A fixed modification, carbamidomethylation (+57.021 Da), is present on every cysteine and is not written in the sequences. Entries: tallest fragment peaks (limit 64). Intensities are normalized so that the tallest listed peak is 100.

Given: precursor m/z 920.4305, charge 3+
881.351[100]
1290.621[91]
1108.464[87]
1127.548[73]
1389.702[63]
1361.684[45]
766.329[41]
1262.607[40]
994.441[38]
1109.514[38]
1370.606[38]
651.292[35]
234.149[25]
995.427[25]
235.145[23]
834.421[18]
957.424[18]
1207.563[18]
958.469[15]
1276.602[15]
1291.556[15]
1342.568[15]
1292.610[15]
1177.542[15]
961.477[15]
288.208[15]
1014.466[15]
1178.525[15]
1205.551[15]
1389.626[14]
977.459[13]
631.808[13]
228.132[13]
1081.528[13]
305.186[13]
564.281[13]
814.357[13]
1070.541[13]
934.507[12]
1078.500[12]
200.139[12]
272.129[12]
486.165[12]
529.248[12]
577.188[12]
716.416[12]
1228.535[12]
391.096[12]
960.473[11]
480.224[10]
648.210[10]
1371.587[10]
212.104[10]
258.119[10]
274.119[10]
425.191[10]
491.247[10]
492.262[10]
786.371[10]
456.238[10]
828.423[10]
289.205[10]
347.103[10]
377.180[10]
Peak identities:
mz,ion
234.149,y2
305.186,y3
391.096,int DDC
564.281,b10(2+)
651.292,y5
766.329,y6
881.351,y7
957.424,b8
994.441,y8
1070.541,b9
1108.464,y9
1127.548,b10
1207.563,y10
1290.621,b11
1370.606,y11
1389.702,b12
Suggested sequence: LAEDGWRELGYVYVNIDDCWASK (very strong, 99%)
PTMs: only the fixed ones
Molecular formula: C124H179N31O39S
Bond coverage: 13 of 22
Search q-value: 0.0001
Source protein: Alpha-galactosidase (LOC110529695, A0A060X3E5)
Position in protein: 63-85
Measured neutral mass: 2758.270 Da
Residues whose order the peaks leave open: L1-E8, C19-W20, S22-K23

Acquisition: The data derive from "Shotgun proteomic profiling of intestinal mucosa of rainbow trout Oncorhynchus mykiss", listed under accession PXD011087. This sample is of Oncorhynchus mykiss origin. Sample conditions: material: posterior intestinal mucosa; treatment: mock exposure (sterile tryptic soya broth); time: 3 days post exposure; extract: FASP tryptic digest. The proteins underwent trypsin digestion. Measurements were performed with TripleTOF 5600 as the instrument.